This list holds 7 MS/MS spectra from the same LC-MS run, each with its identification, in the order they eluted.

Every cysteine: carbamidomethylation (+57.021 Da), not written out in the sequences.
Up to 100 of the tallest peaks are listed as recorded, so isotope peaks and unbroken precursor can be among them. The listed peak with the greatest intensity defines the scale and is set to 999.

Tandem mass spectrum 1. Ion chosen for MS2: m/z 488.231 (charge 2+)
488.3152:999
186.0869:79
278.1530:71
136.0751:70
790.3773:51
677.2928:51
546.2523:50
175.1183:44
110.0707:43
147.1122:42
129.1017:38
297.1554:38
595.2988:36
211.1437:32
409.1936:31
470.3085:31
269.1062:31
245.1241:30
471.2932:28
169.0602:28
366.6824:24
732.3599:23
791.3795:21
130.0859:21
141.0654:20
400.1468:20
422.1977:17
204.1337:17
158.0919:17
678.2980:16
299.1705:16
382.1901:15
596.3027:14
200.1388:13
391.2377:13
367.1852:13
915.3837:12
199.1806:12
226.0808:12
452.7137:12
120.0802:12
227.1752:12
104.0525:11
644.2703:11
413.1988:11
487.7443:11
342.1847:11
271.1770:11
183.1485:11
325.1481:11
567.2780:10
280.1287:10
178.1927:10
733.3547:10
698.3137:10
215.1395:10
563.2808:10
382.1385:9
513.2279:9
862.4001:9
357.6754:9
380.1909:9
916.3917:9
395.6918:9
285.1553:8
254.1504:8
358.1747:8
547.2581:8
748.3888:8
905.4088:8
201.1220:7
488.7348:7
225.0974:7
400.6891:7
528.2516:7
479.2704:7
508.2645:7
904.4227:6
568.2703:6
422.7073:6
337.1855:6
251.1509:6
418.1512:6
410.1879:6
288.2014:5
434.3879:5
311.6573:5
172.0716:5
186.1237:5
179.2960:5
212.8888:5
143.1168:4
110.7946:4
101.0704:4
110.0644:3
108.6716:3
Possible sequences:
* ANLMHMMK (high)
Assigned peaks: 147.1122 (y1); 278.1530 (y2); 409.1936 (y3); 546.2523 (y4); 677.2928 (y5); 790.3773 (y6); 395.6918 (y6^2+); 904.4227 (y7); 452.7137 (y7^2+); 186.0869 (b2); 299.1705 (b3); 698.3137 (b6); 129.1017 (y1-H2O); 130.0859 (y1-NH3); 169.0602 (b2-NH3); 158.0919 (a2); 271.1770 (a3); 382.1901 (internal LMH); 400.1468 (internal MHM); 513.2279 (internal LMHM); 104.0525 (immonium M); 110.0707 (immonium H); 547.2581 (y4 M+1); 678.2980 (y5 M+1); 791.3795 (y6 M+1)

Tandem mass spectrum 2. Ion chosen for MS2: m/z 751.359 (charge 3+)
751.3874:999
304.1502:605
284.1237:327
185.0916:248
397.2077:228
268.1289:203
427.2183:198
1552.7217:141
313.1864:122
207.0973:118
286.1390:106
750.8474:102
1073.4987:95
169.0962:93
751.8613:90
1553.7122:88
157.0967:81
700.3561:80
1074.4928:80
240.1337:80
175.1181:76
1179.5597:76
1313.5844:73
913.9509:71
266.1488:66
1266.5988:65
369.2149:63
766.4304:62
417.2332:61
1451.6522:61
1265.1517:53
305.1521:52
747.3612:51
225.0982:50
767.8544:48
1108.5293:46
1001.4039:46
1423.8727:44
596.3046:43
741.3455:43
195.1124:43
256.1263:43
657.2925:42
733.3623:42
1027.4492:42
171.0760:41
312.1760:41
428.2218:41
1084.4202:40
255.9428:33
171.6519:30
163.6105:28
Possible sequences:
* APAPSKPGESQESQGTPGELPST (fairly high)
Assigned peaks: 207.0973 (y2); 304.1502 (y3); 417.2332 (y4); 700.3561 (y7); 1073.4987 (y11); 169.0962 (b2); 240.1337 (b3); 1179.5597 (b12); 1266.5988 (b13); 1552.7217 (b16); 286.1390 (y3-H2O); 1313.5844 (y13-NH3); 767.8544 (b16-H2O^2+); 157.0967 (internal PS-CO); 185.0916 (internal PS); 256.1263 (internal APS); 266.1488 (internal PAP); 284.1237 (internal PGE); 313.1864 (internal PSK); 397.2077 (internal PGEL); 427.2183 (internal ELPS); 596.3046 (internal PSKPGE); 305.1521 (y3 M+1); 428.2218 (internal ELPS M+1); 1074.4928 (y11 M+1); 1553.7122 (b16 M+1)

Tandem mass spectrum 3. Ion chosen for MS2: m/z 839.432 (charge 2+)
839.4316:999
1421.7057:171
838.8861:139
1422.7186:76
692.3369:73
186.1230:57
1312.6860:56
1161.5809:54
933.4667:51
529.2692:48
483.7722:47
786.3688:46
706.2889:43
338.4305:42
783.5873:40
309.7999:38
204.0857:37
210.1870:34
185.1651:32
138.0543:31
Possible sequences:
* AGKPYDLQIYPQER (fairly high)
Assigned peaks: 529.2692 (y4); 692.3369 (y5); 933.4667 (y7); 1161.5809 (y9); 1421.7057 (y11); 839.4316 (prec^2+); 186.1230 (internal GK); 1422.7186 (y11 M+1)

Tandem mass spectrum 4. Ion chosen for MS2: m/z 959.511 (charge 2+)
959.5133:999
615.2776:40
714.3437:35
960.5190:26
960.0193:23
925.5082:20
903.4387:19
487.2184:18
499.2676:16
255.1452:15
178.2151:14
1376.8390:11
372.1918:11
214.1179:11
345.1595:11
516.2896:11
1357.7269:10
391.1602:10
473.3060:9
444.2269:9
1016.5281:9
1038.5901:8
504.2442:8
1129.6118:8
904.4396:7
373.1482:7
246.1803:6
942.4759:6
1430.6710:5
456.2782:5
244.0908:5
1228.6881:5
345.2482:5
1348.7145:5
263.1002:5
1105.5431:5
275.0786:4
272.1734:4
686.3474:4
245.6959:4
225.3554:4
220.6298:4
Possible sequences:
* VNFTVEVLLPDKASEEK (fairly high)
Assigned peaks: 903.4387 (y8); 1016.5281 (y9); 1129.6118 (y10); 1228.6881 (y11); 1357.7269 (y12); 214.1179 (b2); 444.2269 (b4-H2O); 959.5133 (prec^2+); 904.4396 (y8 M+1); 960.0193 (prec^2+ M+1); 960.5190 (prec^2+ M+2)

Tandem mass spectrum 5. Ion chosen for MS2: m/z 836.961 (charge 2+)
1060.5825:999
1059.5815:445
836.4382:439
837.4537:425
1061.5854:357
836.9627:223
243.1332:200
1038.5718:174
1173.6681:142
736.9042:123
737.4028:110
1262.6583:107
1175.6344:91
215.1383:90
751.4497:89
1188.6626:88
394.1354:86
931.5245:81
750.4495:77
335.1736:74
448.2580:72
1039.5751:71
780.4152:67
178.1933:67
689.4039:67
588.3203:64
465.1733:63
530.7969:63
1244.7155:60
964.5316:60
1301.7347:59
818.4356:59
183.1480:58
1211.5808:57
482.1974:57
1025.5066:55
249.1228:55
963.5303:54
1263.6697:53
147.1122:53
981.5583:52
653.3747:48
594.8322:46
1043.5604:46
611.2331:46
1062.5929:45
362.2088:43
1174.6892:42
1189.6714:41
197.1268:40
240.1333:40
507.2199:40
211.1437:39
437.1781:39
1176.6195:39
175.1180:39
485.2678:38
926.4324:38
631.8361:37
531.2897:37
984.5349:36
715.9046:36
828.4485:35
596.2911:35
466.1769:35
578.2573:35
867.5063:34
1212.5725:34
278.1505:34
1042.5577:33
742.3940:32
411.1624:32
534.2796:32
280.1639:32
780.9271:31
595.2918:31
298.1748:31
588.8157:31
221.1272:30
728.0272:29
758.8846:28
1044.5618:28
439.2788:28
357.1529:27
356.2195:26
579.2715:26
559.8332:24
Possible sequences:
* LELEKELELQIGMK (high)
Assigned peaks: 147.1122 (y1); 278.1505 (y2); 335.1736 (y3); 448.2580 (y4); 689.4039 (y6); 818.4356 (y7); 931.5245 (y8); 1060.5825 (y9); 530.7969 (y9^2+); 1188.6626 (y10); 594.8322 (y10^2+); 715.9046 (y12^2+); 780.4152 (y13^2+); 243.1332 (b2); 356.2195 (b3); 485.2678 (b4); 742.3940 (b6); 984.5349 (b8); 1042.5577 (y9-H2O); 1043.5604 (y9-NH3); 215.1383 (a2); 828.4485 (prec-NH3^2+); 836.9627 (prec^2+); 1044.5618 (y9-NH3 M+1); 1061.5854 (y9 M+1); 1062.5929 (y9 M+2); 1189.6714 (y10 M+1)

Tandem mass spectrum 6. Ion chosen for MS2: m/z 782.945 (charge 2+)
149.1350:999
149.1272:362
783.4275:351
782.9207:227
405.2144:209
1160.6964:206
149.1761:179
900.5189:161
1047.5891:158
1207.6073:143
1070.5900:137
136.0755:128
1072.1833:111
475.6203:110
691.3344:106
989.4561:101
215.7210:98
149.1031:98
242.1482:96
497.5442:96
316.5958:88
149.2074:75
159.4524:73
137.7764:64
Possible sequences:
* IYQLFLNGNLLTR (fairly high)
Assigned peaks: 900.5189 (y8); 1047.5891 (y9); 1160.6964 (y10); 405.2144 (b3); 136.0755 (immonium Y)

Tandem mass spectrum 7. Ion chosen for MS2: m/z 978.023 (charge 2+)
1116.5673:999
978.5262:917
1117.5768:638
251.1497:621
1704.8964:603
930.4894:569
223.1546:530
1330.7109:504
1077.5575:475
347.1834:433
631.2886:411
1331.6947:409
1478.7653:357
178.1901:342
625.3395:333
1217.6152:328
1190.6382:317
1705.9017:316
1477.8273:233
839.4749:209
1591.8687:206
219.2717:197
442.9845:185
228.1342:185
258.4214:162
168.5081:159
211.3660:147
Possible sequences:
* HLNLFLTPGLLEAETMR (fairly high)
Assigned peaks: 1116.5673 (y10); 1217.6152 (y11); 1330.7109 (y12); 1704.8964 (y15); 251.1497 (b2); 625.3395 (b5); 839.4749 (b7); 347.1834 (b3-H2O); 223.1546 (a2); 228.1342 (internal LN); 1117.5768 (y10 M+1); 1705.9017 (y15 M+1)

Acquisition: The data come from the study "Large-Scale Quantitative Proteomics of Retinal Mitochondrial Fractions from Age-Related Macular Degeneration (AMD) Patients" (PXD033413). The biological material was derived from Homo sapiens. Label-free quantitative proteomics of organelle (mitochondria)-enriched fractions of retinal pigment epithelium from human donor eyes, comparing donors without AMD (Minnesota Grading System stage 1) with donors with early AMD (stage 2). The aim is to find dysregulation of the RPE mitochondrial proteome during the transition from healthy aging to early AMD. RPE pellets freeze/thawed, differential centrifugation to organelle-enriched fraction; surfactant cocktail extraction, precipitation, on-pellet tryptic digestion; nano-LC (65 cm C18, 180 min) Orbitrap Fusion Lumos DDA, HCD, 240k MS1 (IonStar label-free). Sample details: material: retinal pigment epithelium, organelle-enriched fraction; clinical group: early AMD (Minnesota Grading System stage 2). Protein cleavage by trypsin. The mass spectrometer used for acquisition was Orbitrap Fusion Lumos.